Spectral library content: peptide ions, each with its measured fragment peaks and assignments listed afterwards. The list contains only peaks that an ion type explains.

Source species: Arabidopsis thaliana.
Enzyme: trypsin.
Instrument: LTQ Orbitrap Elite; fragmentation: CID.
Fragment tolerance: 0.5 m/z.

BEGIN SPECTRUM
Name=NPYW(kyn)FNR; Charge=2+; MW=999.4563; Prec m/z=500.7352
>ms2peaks
184.2  2 = a2 / 195.1  4 = b2-NH3
212.0  3 = b2 / 289.2  7 = y2
357.2  5 = b3-H2O / 375.1  7 = b3
395.3  15 = y5^2 / 436.2  23 = y3
437.2  1 = y3 isotope / 443.7  43 = y6^2
492.0  100 = precursor-H2O^2 / 548.4  4 = b4-NH3
565.4  6 = b4 / 626.3  27 = y4
627.3  2 = y4 isotope / 789.4  19 = y5
END SPECTRUM
ID confidence: high, 90%

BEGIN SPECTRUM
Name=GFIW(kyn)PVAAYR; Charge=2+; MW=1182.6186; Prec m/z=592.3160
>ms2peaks
205.1  4 = b2 / 318.3  29 = b3
338.3  3 = y2 / 409.5  5 = y3
433.9  14 = y7^2 / 508.5  14 = b4
676.4  100 = y6 / 677.5  7 = y6 isotope
775.4  2 = b7 / 846.7  5 = b8
866.5  38 = y7 / 867.6  4 = y7 isotope
979.8  5 = y8 / 1009.6  4 = b9
END SPECTRUM
ID confidence: high, 90%